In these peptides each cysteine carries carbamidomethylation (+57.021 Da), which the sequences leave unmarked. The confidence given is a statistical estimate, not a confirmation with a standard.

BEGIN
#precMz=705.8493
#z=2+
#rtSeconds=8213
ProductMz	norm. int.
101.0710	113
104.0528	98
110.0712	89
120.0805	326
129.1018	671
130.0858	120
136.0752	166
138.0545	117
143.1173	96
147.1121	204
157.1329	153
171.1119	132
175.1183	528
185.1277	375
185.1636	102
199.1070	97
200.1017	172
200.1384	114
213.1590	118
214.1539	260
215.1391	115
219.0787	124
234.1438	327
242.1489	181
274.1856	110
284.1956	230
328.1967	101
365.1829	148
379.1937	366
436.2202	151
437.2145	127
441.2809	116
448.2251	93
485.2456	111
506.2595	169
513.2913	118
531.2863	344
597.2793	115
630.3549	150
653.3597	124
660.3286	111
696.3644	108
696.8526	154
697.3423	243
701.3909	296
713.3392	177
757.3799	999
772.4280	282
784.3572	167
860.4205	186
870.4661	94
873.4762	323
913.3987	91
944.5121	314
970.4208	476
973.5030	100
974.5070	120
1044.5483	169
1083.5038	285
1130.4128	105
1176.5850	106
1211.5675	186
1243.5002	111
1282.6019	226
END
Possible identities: {"KAQLGEAFEFDR": 0.99}
Modified residues: none
Formula: C63H95N17O20
Mass error: -7.0 ppm
Matched intensity: 26%
Bond coverage: 8 of 11
Observed mass: 1409.684 Da
Ion assignments: 175.1183 (y1) | 970.4208 (y8) | 120.0805 (imm. F) | 1083.5038 (y9) | 697.3423 (precursor-NH3(2+)) | 1282.6019 (y11) | 1211.5675 (y10) | 784.3572 (y6) | 696.8526 (precursor-H2O(2+)) | 437.2145 (y3) | 441.2809 (b4) | 597.2793 (y10-H2O(2+)) | 200.1384 (b2) | 101.0710 (imm. Q) | 328.1967 (b3) | 913.3987 (y7)

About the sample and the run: Conditions of this sample: organism: Synechococcus; treatment: cyanophage infection. Proteins were subjected to digestion with trypsin. Peptides were fragmented with HCD and the spectra were recorded on Q Exactive.